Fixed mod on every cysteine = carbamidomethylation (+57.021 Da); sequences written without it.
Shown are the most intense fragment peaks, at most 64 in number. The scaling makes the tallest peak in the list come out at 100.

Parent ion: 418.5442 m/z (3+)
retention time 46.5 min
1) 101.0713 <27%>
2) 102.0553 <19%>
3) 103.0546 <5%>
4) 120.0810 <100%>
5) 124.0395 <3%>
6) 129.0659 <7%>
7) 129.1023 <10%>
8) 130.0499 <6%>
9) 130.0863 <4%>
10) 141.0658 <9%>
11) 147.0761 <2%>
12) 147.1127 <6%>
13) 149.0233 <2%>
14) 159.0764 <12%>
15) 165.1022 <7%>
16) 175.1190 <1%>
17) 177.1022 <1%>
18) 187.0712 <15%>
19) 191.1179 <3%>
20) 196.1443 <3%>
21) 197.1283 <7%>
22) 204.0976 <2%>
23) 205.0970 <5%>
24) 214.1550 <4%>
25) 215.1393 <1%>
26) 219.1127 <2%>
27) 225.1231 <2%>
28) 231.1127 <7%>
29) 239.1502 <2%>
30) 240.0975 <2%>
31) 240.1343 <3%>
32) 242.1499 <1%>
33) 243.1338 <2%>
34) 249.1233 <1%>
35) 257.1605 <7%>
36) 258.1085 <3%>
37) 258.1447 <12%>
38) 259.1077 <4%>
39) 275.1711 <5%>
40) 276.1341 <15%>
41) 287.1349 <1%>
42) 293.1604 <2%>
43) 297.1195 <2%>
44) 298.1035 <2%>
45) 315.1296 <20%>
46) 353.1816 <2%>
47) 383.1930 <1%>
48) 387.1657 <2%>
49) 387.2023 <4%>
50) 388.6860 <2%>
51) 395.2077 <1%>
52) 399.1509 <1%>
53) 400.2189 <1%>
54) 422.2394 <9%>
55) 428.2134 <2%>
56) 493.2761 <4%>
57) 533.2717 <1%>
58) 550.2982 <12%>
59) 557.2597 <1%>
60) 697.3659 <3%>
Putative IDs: {"GEQIEFGAFQK": "high, 99%"}
Modifications: none
Elemental formula: C57H84N14O18
Calculated mass: 1252.6088 Da
Share of listed intensity explained: 80%
Backbone bonds with an ion: 9 of 10
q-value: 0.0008
Order not fixed by the main ion series: G1-E2
Assignments:
* 120.08 = imm. F
* 101.07 = imm. Q
* 315.13 = b3
* 102.06 = imm. E
* 276.13 = int FQ
* 187.07 = b2
* 550.30 = y5
* 258.14 = y2-17
* 159.08 = a2
* 129.10 = y1-18
* 422.24 = y3
* 129.07 = int GA
* 257.16 = y2-18
* 147.11 = y1
* 275.17 = y2
* 205.10 = int FG
* 130.09 = y1-17
* 493.28 = y4
* 214.16 = int QI-28
* 697.37 = y6
* 191.12 = int AF-28
* 258.11 = int EQ
* 297.12 = b3-18
* 225.12 = int IE-18
* 428.21 = b4
* 240.10 = int EQ-18
* 298.10 = b3-17
* 219.11 = int AF
* 243.13 = int IE
* 400.22 = a4
* 242.15 = int QI
* 533.27 = y5-17
* 557.26 = b5
* 177.10 = int FG-28
* 287.13 = a3
* 215.14 = int IE-28

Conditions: The sample is from Synechococcus elongatus PCC 7942 = FACHB-805. The study examines how thylakoid membranes and photosynthetic complexes are formed in the cyanobacterium Synechococcus elongatus PCC 7942. Thylakoid biogenesis was modulated by light: cultures were grown 14 days under growth light or high light, then the high-light culture was moved to low light for 5 days. Thylakoid membrane proteomes were compared across these stages by label-free quantification. Experimental condition: strain: PCC 7942; material: isolated thylakoid membranes; genotype: wild type; medium: BG11; treatment: growth light (40 µmol photons m-2 s-1); time: 14 days. Digestion: trypsin. The experiment used Q Exactive as its mass spectrometer.